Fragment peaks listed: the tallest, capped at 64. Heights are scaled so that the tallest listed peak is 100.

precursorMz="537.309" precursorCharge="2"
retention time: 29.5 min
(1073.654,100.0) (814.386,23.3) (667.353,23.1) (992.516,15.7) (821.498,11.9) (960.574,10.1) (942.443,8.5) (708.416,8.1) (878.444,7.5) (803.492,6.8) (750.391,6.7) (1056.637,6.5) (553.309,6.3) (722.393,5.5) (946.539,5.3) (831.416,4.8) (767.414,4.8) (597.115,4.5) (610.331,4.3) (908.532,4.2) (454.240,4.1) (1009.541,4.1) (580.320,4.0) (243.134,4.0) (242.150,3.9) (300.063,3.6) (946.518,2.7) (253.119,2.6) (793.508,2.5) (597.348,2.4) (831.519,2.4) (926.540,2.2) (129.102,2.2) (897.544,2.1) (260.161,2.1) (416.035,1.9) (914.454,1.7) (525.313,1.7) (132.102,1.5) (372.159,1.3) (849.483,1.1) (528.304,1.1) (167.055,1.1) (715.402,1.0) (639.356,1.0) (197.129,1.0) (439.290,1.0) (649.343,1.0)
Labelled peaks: 253.119 -> y2, 580.320 -> b6, 708.416 -> b7, 821.498 -> b8, 908.532 -> b9, 803.492 -> b8-H2O, 793.508 -> a8, 528.304 -> precursor-H2O^2+
Peptide candidates:
- APRSPAKLSF | 90%
Modifications: none; Intensity explained: 13%; Bond coverage: 4 of 9; Source protein: ETS domain-containing protein Elk-1 (ELK1, P19419); Position in protein: 386-395; Measured neutral mass: 1072.603 Da
Probably co-isolated: RPAEVGGM(+15.99)QL (2+, m/z 537.27): 132.102 -> y1, 260.161 -> y2, 454.240 -> b4, 553.309 -> b5, 610.331 -> b6, 667.353 -> b7, 814.386 -> b8, 942.443 -> b9

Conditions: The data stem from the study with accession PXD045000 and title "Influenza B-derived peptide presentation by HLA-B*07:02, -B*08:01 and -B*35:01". Source organism: Homo sapiens. Sample conditions: strain: C1R.B*07:02; material: B-lymphoblastoid cells; genotype: transfected with HLA-B*07:02; treatment: uninfected; extract: HLA class I peptides immunopurified with W6/32 antibody; fraction: pool 6. Enzyme: none (no digestion step). Instrument: Q Exactive.